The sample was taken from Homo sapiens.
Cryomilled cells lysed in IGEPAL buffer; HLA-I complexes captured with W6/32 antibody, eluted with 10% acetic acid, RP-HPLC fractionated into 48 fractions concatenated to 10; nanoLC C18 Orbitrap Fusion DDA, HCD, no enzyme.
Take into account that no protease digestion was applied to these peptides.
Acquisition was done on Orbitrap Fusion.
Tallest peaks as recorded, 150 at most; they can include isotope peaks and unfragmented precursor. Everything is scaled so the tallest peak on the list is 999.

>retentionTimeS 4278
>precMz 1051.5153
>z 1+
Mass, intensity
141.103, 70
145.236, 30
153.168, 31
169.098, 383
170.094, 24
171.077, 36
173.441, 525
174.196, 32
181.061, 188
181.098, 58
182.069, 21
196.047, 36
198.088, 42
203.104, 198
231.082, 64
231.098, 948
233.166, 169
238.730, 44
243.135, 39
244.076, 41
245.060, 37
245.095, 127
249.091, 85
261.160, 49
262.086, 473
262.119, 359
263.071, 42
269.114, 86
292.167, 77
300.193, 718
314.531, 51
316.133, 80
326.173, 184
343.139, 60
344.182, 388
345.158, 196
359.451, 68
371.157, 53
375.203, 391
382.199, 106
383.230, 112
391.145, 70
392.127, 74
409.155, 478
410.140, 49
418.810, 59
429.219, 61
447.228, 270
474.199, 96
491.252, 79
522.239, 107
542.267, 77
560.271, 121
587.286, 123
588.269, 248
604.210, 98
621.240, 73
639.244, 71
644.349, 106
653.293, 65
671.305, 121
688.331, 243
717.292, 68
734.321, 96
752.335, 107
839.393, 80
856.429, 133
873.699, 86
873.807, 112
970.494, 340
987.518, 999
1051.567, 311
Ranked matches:
* TEIFNM(+15.99)PAI [confident]
Modifications: oxidation on M6 | Theoretical neutral mass: 1050.5056 Da | Intensity explained: 48% | Bond coverage: 5 of 8 | Order taken from the database: T1-E2, P7-I9
Interpreted peaks:
  203.104 a2
  231.098 b2
  300.193 y3
  316.133 internal-M(+15.99)PA
  344.182 b3
  375.203 internal-IFN
  383.230 y4-CH4SO
  409.155 internal-FNM(+15.99)
  429.219 y4-H2O
  447.228 y4
  491.252 b4
  522.239 internal-IFNM(+15.99)
  587.286 b5-H2O
  588.269 b5-NH3
  688.331 b6-CH4SO
  734.321 b6-H2O
  752.335 b6
  987.518 precursor-CH4SO